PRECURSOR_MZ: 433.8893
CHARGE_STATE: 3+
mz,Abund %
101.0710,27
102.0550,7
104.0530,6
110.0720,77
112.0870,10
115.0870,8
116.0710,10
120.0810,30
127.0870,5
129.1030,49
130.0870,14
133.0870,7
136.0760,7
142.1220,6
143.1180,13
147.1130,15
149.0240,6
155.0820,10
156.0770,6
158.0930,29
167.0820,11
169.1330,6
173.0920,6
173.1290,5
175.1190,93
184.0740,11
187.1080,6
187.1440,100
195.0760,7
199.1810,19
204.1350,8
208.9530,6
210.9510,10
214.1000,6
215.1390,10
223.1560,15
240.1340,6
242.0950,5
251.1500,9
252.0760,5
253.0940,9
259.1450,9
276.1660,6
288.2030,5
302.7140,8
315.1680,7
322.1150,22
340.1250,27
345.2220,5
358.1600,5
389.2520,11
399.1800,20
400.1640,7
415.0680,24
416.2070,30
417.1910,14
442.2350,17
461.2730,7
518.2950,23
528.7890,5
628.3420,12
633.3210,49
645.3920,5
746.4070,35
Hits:
#1 TLSDHIDEITR: firm
Elemental formula: C54H90N16O21; Protein: F(1)-ATPase inhibitor IF(1), mitochondrial (inh1, V5IRA3); Position in protein: 78-88
Peak identities:
102.0550,immonium E
110.0720,immonium H
112.0870,immonium R-NH3
158.0930,y1-NH3
175.1190,y1
187.1440,a2
215.1390,b2
223.1560,int HI-CO
251.1500,int HI
253.0940,int DH
259.1450,y2-NH3
276.1660,y2
322.1150,int SDH-H2O
340.1250,int SDH
358.1600,int IDE
389.2520,y3
399.1800,b4-H2O
417.1910,b4
442.2350,y7++
518.2950,y4
633.3210,y5
746.4070,y6

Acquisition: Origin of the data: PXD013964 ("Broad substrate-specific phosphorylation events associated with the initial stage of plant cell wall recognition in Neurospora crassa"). Species of origin: Neurospora crassa. Recorded for this sample: strain: FGSC 2489; genotype: wild type; medium: Vogel's salts, pre-grown on 2% sucrose; treatment: glucomannodextrins; dose: 2 mM; time: 2 minute; extract: IMAC phosphopeptide enrichment. The digest was prepared with trypsin. The spectra were recorded on Q Exactive.